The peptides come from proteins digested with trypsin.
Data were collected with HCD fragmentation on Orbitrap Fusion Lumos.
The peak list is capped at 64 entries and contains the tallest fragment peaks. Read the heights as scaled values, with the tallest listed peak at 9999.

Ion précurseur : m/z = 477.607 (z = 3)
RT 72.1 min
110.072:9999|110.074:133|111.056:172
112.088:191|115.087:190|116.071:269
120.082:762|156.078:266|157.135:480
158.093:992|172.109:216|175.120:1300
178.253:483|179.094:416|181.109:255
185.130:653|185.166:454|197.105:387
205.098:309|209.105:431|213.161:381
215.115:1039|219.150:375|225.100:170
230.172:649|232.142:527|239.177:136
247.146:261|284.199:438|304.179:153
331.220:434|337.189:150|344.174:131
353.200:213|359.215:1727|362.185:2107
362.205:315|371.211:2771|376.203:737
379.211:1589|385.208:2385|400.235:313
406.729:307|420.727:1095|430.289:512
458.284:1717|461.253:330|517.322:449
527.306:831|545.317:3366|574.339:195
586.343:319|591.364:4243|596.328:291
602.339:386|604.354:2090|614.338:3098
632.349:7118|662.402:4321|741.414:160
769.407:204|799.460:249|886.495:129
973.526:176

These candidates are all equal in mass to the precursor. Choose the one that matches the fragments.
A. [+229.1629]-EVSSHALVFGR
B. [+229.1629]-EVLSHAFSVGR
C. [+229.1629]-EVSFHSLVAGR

A ([+229.1629]-EVSSHALVFGR).

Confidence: 99%
Ion assignments:
  110.072 imm. H
  632.349 b4
  662.402 y6
  591.364 y5
  545.317 b3
  614.338 b4-H2O
  385.208 b5++
  362.185 y3-NH3
  604.354 a4
  359.215 b1
  458.284 b2
  379.211 y3
  175.120 y1
  420.727 b6++
  215.115 y2-NH3
  158.093 y1-NH3
  527.306 b3-H2O
  120.082 imm. F
  376.203 b5-H2O++
  185.130 int AL
  230.172 tag ion
  232.142 y2
  430.289 a2
  157.135 int AL-CO
  185.166 int LV-CO
  517.322 a3
  284.199 int ALV
  331.220 a1
  209.105 int HA
  197.105 int SH-CO
  213.161 int LV
  219.150 int VF-CO
  461.253 y4-NH3
  400.235 y7++
  205.098 int FG
  247.146 int VF
  181.109 int HA-CO
  799.460 y7
  769.407 b5
  574.339 y5-NH3
  112.088 imm. R-NH3
  973.526 y9
  225.100 int SH
  741.414 a5
  886.495 y8